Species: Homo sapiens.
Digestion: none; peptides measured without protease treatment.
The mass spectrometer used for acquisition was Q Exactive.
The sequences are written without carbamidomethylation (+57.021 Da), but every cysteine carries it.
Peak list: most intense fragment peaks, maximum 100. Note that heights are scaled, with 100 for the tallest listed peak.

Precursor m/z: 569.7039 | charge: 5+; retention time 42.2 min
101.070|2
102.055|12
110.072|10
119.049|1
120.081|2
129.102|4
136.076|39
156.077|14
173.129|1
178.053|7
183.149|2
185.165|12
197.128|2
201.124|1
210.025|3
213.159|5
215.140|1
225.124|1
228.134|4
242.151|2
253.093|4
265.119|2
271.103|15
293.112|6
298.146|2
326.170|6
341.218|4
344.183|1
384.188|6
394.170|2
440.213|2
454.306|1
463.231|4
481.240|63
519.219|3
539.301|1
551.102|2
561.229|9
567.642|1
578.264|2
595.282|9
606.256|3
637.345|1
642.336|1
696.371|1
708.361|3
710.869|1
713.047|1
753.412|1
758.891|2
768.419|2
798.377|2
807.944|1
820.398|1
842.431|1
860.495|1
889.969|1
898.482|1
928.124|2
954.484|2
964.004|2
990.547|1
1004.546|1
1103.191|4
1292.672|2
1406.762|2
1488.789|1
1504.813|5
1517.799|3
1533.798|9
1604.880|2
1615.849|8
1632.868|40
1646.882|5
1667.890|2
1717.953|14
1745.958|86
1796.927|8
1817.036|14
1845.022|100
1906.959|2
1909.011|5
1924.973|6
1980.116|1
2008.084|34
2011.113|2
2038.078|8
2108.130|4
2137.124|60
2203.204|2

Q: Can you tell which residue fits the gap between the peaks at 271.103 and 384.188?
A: For a gap of 113.085, the match is leucine or isoleucine (L/I), with residue mass 113.084.

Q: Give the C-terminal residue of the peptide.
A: H = histidine.

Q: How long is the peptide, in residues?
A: Length: 24 residues.

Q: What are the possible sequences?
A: VLQIEKEGAIHREELVYELNPLDH, near certain

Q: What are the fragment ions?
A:
1845.022	b16
1745.958	b15
481.240	y4
2137.124	b18
1632.868	b14
136.076	imm Y
2008.084	b17
271.103	y2
1817.036	a16
156.077	y1
1717.953	a15
102.055	imm E
185.165	a2
110.072	imm H
595.282	y5
1615.849	b14-NH3
293.112	int(YE)
384.188	y3
326.170	int(PLD)
213.159	b2
341.218	b3
253.093	y2-H2O
228.134	int(LN)
463.231	y4-H2O
708.361	y6
101.070	imm Q
298.146	y5++
242.151	int(LQ)
1604.880	a14
265.119	int(YE-CO)
440.213	int(NPLD)
454.306	b4
1004.546	b17++
713.047	b18+++

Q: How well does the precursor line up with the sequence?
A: Expected m/z 569.7036; deviation +0.5 ppm.